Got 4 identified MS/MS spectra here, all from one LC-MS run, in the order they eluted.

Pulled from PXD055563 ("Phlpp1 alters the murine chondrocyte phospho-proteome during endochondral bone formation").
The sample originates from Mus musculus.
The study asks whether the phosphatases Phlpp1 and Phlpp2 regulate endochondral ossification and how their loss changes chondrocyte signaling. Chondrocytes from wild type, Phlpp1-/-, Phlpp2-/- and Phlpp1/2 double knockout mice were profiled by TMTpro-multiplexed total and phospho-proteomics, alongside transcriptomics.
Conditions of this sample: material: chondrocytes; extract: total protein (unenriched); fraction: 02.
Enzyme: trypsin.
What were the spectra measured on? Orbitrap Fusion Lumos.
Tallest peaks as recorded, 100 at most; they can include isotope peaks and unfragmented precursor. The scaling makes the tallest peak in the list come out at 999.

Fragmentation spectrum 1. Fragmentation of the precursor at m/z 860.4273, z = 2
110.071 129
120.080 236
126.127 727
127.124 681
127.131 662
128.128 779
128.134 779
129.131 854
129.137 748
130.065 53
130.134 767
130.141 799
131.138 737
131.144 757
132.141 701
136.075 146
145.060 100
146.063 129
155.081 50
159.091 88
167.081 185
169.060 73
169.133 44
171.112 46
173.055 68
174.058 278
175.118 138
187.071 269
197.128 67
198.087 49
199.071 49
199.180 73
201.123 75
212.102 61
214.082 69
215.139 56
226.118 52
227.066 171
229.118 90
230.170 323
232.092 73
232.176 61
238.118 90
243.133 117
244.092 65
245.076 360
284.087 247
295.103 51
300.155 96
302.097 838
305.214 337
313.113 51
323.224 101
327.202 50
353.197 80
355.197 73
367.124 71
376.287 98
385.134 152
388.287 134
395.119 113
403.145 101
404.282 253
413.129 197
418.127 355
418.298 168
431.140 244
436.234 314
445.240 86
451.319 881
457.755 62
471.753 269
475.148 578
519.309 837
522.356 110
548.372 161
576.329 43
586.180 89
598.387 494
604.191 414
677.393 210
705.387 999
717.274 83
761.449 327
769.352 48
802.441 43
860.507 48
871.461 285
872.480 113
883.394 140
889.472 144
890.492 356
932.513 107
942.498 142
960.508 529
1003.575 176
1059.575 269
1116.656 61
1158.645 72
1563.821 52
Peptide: (+42.01)-MEDGELIEYFK(+304.21)
Probability: 99%
Theoretical neutral mass: 1718.8398 Da
Explained intensity: 61%
Order not shown by the fragments: E2-D3
Annotation: 120.08 [immonium F] | 126.13 [tag reporter] | 127.12 [tag reporter] | 127.13 [tag reporter] | 128.13 [tag reporter] | 128.13 [tag reporter] | 129.13 [tag reporter] | 129.14 [tag reporter] | 130.13 [tag reporter] | 130.14 [tag reporter] | 131.14 [tag reporter] | 131.14 [tag reporter] | 132.14 [tag reporter] | 136.08 [immonium Y] | 146.06 [a1] | 174.06 [b1] | 284.09 [int. EDG-H2O] | 300.16 [int. GEL] | 302.10 [int. EDG] | 305.21 [cleaved tag] | 418.13 [b3] | 431.14 [int. EDGE] | 451.32 [y1] | 475.15 [b4] | 586.18 [b5-H2O] | 598.39 [y2] | 604.19 [b5] | 717.27 [b6] | 761.45 [y3] | 872.48 [y4-H2O] | 890.49 [y4] | 1003.58 [y5] | 1116.66 [y6]

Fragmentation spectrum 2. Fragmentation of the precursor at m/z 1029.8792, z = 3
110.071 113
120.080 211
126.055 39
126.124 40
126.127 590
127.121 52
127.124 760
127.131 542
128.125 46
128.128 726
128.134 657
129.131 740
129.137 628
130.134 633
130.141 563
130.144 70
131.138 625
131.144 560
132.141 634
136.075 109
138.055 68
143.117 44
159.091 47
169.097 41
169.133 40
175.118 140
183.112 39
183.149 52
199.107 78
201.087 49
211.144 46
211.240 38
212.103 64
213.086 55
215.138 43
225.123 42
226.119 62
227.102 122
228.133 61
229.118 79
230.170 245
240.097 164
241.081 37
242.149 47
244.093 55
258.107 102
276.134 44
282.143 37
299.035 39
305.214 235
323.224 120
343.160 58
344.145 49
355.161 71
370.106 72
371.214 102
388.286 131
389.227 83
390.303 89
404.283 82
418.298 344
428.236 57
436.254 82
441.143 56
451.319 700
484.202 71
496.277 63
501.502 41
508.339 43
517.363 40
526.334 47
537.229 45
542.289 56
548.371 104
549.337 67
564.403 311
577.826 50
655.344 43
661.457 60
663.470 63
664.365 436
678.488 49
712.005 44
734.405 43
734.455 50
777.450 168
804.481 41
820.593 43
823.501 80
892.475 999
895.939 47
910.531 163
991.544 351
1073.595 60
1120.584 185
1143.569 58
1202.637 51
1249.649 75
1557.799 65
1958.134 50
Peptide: (+304.21)-LMDLDVEQLGIPEQEYSC(+57.02)VIK(+304.21)
Probability: 99%
Theoretical neutral mass: 3086.6165 Da
Explained intensity: 78%
Order not shown by the fragments: Q8-Q14
Annotation: 126.12 [tag reporter] | 126.13 [tag reporter] | 127.12 [tag reporter] | 127.12 [tag reporter] | 127.13 [tag reporter] | 128.13 [tag reporter] | 128.13 [tag reporter] | 128.13 [tag reporter] | 129.13 [tag reporter] | 129.14 [tag reporter] | 130.13 [tag reporter] | 130.14 [tag reporter] | 130.14 [tag reporter] | 131.14 [tag reporter] | 131.14 [tag reporter] | 132.14 [tag reporter] | 136.08 [immonium Y] | 183.15 [int. IP-CO] | 199.11 [int. PE-CO] | 211.14 [int. IP] | 227.10 [int. PE] | 229.12 [int. DL] | 240.10 [int. EQ-H2O] | 242.15 [int. QL] | 258.11 [int. EQ] | 305.21 [cleaved tag] | 344.15 [int. DLD] | 355.16 [int. PEQ] | 390.30 [a1] | 418.30 [b1] | 451.32 [y1] | 484.20 [int. PEQE] | 549.34 [b2] | 564.40 [y2] | 663.47 [y3] | 664.37 [b3] | 777.45 [b4] | 823.50 [y4] | 892.48 [b5] | 910.53 [y5] | 991.54 [b6] | 1073.60 [y6] | 1120.58 [b7] | 1202.64 [y7]

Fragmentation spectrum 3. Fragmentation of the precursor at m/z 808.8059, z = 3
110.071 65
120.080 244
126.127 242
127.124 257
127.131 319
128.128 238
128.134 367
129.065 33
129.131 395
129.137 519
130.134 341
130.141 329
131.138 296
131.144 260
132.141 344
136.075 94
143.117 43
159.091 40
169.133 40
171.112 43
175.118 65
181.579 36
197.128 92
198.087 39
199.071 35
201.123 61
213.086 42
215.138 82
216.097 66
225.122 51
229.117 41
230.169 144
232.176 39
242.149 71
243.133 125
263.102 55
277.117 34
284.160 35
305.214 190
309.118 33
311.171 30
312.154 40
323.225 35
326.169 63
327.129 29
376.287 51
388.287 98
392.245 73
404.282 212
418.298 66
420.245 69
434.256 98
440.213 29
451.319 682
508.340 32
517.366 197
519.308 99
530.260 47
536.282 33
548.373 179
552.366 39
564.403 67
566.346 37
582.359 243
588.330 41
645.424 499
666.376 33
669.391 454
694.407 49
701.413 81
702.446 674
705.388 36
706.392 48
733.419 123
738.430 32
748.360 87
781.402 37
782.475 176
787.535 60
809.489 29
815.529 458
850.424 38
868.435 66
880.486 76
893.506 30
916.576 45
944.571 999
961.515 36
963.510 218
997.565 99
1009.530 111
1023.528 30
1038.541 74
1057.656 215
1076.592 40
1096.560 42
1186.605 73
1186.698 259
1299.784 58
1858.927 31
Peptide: (+304.21)-VLQGLEIELQSQLSMK(+304.21)
Probability: 99%
Theoretical neutral mass: 2423.3955 Da
Explained intensity: 73%
Order not shown by the fragments: S11-Q12
Annotation: 126.13 [tag reporter] | 127.12 [tag reporter] | 127.13 [tag reporter] | 128.13 [tag reporter] | 128.13 [tag reporter] | 129.13 [tag reporter] | 129.14 [tag reporter] | 130.13 [tag reporter] | 130.14 [tag reporter] | 131.14 [tag reporter] | 131.14 [tag reporter] | 132.14 [tag reporter] | 143.12 [int. GL-CO] | 171.11 [int. GL] | 198.09 [int. QS-H2O] | 201.12 [int. LS] | 215.14 [int. LE-CO] | 216.10 [int. QS] | 225.12 [int. LE-H2O] | 242.15 [int. LQ] | 243.13 [int. LE] | 305.21 [cleaved tag] | 376.29 [a1] | 404.28 [b1] | 451.32 [y1] | 517.37 [b2] | 582.36 [y2] | 645.42 [b3] | 669.39 [y3] | 702.45 [b4] | 782.48 [y4] | 787.54 [a5] | 815.53 [b5] | 893.51 [y5-NH3] | 916.58 [a6] | 944.57 [b6] | 997.57 [y6] | 1057.66 [b7] | 1186.70 [b8] | 1299.78 [b9]

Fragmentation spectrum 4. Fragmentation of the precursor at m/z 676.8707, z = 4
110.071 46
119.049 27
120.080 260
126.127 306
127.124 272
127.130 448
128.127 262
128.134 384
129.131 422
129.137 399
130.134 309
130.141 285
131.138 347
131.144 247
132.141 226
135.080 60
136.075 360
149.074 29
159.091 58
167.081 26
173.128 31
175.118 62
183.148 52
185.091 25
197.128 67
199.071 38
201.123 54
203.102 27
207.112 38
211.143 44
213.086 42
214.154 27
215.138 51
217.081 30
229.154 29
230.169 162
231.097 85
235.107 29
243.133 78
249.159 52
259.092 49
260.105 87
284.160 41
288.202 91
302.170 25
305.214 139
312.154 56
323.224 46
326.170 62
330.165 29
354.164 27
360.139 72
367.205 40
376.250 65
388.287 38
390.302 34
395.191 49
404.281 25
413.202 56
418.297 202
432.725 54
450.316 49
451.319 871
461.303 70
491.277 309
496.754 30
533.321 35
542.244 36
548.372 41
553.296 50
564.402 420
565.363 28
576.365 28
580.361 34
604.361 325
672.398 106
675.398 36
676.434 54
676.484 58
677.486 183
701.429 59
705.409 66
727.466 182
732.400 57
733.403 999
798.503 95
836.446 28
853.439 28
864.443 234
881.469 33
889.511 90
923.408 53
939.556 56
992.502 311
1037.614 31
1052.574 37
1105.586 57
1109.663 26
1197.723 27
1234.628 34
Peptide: (+304.21)-ADLEMQIESLTEELAYLK(+304.21)
Probability: 99%
Theoretical neutral mass: 2703.4538 Da
Explained intensity: 76%
Order not shown by the fragments: S9-L14
Annotation: 126.13 [tag reporter] | 127.12 [tag reporter] | 127.13 [tag reporter] | 128.13 [tag reporter] | 128.13 [tag reporter] | 129.13 [tag reporter] | 129.14 [tag reporter] | 130.13 [tag reporter] | 130.14 [tag reporter] | 131.14 [tag reporter] | 131.14 [tag reporter] | 132.14 [tag reporter] | 136.08 [immonium Y] | 173.13 [int. SL-CO] | 197.13 [int. LT-H2O] | 199.07 [int. ES-H2O] | 201.12 [int. SL] | 203.10 [int. TE-CO] | 207.11 [int. AY-CO] | 213.09 [int. TE-H2O] | 215.14 [int. LT] | 217.08 [int. ES] | 231.10 [int. TE] | 235.11 [int. AY] | 243.13 [int. LE] | 259.09 [int. EE] | 260.11 [int. MQ] | 284.16 [int. SLT-H2O] | 302.17 [int. SLT] | 305.21 [cleaved tag] | 312.15 [int. IES-H2O] | 330.17 [int. IES] | 360.14 [int. TEE] | 376.25 [b1] | 451.32 [y1] | 491.28 [b2] | 564.40 [y2] | 576.37 [a3] | 604.36 [b3] | 705.41 [a4] | 727.47 [y3] | 733.40 [b4] | 798.50 [y4] | 836.45 [a5] | 864.44 [b5] | 992.50 [b6] | 1105.59 [b7] | 1234.63 [b8]